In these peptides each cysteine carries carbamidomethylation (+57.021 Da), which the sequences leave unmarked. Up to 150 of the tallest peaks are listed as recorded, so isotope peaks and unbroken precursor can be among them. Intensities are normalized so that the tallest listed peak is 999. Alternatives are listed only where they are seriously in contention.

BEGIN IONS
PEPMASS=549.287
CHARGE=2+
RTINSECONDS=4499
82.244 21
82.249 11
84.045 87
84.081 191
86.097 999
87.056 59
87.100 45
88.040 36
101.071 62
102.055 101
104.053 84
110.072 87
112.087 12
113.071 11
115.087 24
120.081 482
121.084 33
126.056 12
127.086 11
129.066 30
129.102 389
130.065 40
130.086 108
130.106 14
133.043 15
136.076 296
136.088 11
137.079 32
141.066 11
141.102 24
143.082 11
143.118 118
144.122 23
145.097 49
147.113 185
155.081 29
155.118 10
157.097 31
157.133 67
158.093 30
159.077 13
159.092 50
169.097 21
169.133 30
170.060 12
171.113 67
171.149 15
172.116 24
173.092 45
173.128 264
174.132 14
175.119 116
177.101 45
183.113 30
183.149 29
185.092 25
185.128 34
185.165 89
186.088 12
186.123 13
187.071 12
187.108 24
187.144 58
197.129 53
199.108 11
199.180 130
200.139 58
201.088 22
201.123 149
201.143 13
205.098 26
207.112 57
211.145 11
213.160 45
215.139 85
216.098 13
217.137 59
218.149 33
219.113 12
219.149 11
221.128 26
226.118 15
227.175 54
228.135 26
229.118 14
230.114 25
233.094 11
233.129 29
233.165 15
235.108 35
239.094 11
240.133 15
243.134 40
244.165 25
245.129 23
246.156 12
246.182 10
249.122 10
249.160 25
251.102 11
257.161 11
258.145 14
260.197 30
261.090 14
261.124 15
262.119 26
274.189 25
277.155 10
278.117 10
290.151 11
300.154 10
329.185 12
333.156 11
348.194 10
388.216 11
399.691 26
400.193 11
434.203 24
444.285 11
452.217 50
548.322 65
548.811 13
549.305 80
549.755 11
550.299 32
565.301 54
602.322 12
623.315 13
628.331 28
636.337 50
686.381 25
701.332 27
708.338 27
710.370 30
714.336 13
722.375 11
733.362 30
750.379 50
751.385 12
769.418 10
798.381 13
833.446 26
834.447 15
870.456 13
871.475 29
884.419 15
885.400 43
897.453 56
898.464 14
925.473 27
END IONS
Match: SLFNALGM(ox)TK
Est. probability: 99%
Monoisotopic mass: 1096.5587 Da | Backbone bonds with an ion: 6 of 9
Ion assignments: Imm-K-NH3 84.08, Imm-L/I 86.10, Imm-N 87.06, Imm-L/I iso1 87.10, Imm-M 104.05, Imm-F 120.08, Imm-F iso1 121.08, y1-H2O 129.10, y1-NH3 130.09, y1-H2O iso1 130.11, int. LG-CO 143.12, int. LG-CO iso1 144.12, y1 147.11, int. AL-CO 157.13, int. NA-CO 158.09, int. LG 171.11, a2 173.13, a2 iso1 174.13, b2-H2O 183.11, int. AL 185.13, int. NA 186.09, b2 201.12, int. FN 262.12, int. FNA 333.16, b3 348.19, y4-CH4SO 388.22, y4-H2O 434.20, y4 452.22, y5 565.30, y6 636.34, y7-CH4SO 686.38, y7-NH3 733.36, y7 750.38, y7 iso1 751.39, y8-CH4SO 833.45, y8-CH4SO iso1 834.45, y8 897.45, y8 iso1 898.46

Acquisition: The peptides come from proteins digested with trypsin.